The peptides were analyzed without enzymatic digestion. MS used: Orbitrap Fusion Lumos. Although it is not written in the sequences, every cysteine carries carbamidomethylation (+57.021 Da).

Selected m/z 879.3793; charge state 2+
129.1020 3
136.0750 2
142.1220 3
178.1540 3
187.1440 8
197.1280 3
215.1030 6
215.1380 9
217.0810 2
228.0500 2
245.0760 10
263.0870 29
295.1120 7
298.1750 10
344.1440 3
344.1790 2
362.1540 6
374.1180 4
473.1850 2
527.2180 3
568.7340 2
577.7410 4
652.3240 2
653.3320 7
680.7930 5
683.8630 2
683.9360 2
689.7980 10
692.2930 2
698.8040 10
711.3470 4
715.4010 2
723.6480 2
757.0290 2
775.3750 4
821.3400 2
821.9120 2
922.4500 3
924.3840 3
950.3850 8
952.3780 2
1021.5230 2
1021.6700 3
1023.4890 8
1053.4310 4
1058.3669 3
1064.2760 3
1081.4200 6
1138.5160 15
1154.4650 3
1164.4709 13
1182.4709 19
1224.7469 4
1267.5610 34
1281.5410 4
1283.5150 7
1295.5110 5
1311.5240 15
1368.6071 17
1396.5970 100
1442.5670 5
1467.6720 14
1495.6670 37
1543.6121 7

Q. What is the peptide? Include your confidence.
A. LTTMGDRFTDEEVDE 99%

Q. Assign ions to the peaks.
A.
ion	m/z
y2	263.0870
y3	362.1540
y11	1311.5240
y12	1442.5670
y13	1543.6121
b2	215.1380
b7	775.3750
b8	922.4500
b9	1023.4890
b10	1138.5160
b11	1267.5610
b12	1396.5970
b12²⁺	698.8040
b13	1495.6670
y2-H2O	245.0760
y3-H2O	344.1440
y4-H2O	473.1850
b2-H2O	197.1280
b3-H2O	298.1750
b12-H2O²⁺	689.7980
a2	187.1440
a12	1368.6071
a13	1467.6720
internal VD	215.1030
internal TD	217.0810
internal DEE	374.1180

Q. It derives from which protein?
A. Myosin regulatory light polypeptide 9 (MYL9, P24844, Homo sapiens), residues 127 to 141 (not unique: other genes encoding it, 2).